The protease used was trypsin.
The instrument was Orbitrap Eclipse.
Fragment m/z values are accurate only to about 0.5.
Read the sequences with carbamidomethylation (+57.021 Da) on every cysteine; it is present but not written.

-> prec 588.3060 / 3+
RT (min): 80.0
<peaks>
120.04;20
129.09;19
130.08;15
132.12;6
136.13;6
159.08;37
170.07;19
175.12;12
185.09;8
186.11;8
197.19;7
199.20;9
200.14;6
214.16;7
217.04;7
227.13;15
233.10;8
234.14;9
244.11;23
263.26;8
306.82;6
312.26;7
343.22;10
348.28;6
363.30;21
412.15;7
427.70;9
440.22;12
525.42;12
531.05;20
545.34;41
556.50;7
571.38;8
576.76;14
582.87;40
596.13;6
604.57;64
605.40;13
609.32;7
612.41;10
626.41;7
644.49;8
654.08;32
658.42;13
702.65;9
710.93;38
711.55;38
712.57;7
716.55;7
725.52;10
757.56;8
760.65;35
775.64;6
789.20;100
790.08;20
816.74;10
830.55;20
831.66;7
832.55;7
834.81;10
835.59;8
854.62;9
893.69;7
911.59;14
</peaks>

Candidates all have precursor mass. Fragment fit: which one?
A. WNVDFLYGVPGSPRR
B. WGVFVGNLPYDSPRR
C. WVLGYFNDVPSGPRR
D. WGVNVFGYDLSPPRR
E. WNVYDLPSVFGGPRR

D (WGVNVFGYDLSPPRR).

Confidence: 99%
Fragment assignments: 120.04 [imm F], 136.13 [imm Y], 159.08 [imm W], 175.12 [y1], 244.11 [b2], 263.26 [y4^2], 306.82 [y5^2], 343.22 [b3], 363.30 [y6^2], 440.22 [b4-NH3], 525.42 [y4], 531.05 [y9^2], 576.76 [b10^2], 604.57 [y10^2], 612.41 [y5], 654.08 [y11^2], 710.93 [y12^2], 725.52 [y6], 760.65 [y13^2], 789.20 [y14^2]